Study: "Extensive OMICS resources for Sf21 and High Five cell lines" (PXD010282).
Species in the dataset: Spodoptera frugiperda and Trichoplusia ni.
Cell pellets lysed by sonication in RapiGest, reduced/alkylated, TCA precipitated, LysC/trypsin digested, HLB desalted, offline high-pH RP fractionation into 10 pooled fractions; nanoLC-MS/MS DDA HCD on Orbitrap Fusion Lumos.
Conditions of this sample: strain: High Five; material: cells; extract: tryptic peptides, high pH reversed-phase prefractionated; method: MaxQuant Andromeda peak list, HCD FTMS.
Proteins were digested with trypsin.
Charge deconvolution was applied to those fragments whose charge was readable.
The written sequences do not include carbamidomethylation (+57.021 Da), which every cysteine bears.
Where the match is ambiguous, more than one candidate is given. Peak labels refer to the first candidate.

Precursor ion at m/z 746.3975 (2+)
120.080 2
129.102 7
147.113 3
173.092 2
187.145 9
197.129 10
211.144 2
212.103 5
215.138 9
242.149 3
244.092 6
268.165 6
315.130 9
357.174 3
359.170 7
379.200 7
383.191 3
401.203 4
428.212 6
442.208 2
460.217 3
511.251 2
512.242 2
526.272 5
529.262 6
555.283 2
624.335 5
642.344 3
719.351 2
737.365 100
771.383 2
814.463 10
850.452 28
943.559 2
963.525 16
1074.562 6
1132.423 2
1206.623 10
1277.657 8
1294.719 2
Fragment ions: 147.113 -> y1+, 379.200 -> y3+, 526.272 -> y4+, 737.365 -> y6+, 850.452 -> y7+, 963.525 -> y8+, 1206.623 -> y10+, 1277.657 -> y11+, 215.138 -> b2+, 401.203 -> b4+, 529.262 -> b5+, 642.344 -> b6+, 129.102 -> y1-H2O+, 719.351 -> y6-H2O+, 1074.562 -> y9-NH3+, 197.129 -> b2-H2O+, 268.165 -> b3-H2O+, 383.191 -> b4-H2O+, 511.251 -> b5-H2O+, 512.242 -> b5-NH3+, 624.335 -> b6-H2O+, 187.145 -> a2+, 173.092 -> TA internal, 211.144 -> IP internal, 212.103 -> PN internal, 242.149 -> QL internal, 244.092 -> DQ internal, 315.130 -> ADQ internal, 357.174 -> DQL internal, 359.170 -> PNF internal, 428.212 -> ADQL internal, 460.217 -> PNFT internal, 120.080 -> imm F
Putative peptide: LTADQLIPNFTMK (0.99)
Modifications: none; Elemental formula: C67H110N16O20S; Theoretical neutral mass: 1490.7803 Da; Bond coverage: 9 of 12; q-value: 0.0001; Measured neutral mass: 1490.780 Da; Stretches of unproven order: L1-T2, P8-N9, T11-M12